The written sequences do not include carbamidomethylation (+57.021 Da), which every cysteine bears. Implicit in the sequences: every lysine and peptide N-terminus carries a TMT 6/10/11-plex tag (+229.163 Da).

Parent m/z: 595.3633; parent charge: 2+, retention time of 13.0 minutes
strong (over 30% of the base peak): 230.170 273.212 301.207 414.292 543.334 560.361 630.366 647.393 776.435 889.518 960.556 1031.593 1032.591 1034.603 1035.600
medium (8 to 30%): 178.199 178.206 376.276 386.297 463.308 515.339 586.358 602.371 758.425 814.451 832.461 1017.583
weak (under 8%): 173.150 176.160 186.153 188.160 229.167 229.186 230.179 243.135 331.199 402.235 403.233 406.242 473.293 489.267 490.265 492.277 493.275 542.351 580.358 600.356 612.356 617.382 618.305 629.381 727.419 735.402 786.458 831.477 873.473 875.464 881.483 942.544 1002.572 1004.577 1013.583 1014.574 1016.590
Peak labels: {"cleaved tag": 230.170, "y3+": 560.361, "y4+": 647.393, "b1+": 301.207, "b3+": 543.334, "b4+": 630.366, "y5+": 776.435, "y6+": 889.518, "b2+": 414.292, "a1+": 273.212, "y1+": 376.276, "a2+": 386.297, "a3+": 515.339, "a4+": 602.371, "parent-H2O++": 586.358, "b6+": 814.451, "y5-H2O+": 758.425, "y2+": 463.308, "b4-H2O+": 612.356, "y4-H2O+": 629.381, "b5+": 727.419, "y3-H2O+": 542.351, "IE internal": 243.135, "a6+": 786.458}
First choice: AIESPSK [99%]
PTMs: only the fixed ones
Chemical formula: C47[13C]8H94N10[15N]2O16
Monoisotopic mass: 1188.7120 Da
Precursor mass error: +0.1 ppm
Explained intensity: 62%
Cleavages seen: 6 of 6
From protein: Receptor expression-enhancing protein 6 (Reep6, Q9JM62)
Residues: 73-79
Organism: Mus musculus
Order taken from the database: none

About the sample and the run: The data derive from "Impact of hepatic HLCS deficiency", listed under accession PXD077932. Organism(s): Mus musculus. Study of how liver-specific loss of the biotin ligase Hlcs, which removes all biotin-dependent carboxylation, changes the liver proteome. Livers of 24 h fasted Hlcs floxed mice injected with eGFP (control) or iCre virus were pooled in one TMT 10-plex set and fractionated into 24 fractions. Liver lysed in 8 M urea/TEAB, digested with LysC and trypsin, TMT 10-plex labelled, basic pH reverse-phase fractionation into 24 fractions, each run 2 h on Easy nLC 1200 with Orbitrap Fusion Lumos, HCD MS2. Sample conditions: run type: fraction series; material: liver; genotype: Hlcs floxed; time: 24 h fasted; tmt mix: eGFP-injected control and iCre-injected Hlcs liver knockout; fraction: 1. Protease used: trypsin. Measured on Orbitrap Fusion Lumos (HCD).